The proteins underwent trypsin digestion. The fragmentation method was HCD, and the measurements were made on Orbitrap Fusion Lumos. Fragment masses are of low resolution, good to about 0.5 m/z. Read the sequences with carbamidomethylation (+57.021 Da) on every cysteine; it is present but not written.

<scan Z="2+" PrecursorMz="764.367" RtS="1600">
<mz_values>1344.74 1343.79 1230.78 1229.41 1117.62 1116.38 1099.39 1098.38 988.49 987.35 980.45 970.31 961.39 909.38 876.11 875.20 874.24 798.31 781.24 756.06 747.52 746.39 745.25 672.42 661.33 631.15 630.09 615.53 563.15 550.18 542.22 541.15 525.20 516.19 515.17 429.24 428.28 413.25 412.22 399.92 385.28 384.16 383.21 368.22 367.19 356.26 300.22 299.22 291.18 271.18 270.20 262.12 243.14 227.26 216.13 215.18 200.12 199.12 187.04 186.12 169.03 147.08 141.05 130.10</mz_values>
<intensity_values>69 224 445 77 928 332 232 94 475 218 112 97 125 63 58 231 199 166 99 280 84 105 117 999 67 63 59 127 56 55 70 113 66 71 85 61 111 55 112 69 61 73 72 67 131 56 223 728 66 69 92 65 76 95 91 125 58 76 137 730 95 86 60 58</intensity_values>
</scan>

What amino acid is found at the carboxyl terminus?
The residue is lysine (K).

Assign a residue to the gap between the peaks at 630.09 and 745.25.
The two peaks differ by 115.16; this matches aspartate (D), residue mass 115.03.

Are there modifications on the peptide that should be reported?
Nope.

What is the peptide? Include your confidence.
ANLIELEDDSHSGK, confident, 99%

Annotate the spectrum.
  147.08 y1 +K
  291.18 y3 +SG
  428.28 y4 +H
  515.17 y5 +S
  630.09 y6 +D
  745.25 y7 +D
  874.24 y8 +E
  987.35 y9 +L
  1116.38 y10 +E
  1229.41 y11 +I
  615.53 y11^2
  186.12 b2 +AN
  299.22 b3 +L
  412.22 b4 +I
  541.15 b5 +E
  130.10 y1-17
  970.31 y9-17
  1098.38 y10-18
  1099.39 y10-17
  169.03 b2-17
  384.16 a4

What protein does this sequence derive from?
Kinase D-interacting substrate of 220 kDa (KIDINS220, Q9ULH0, Homo sapiens), residues 1612 to 1625.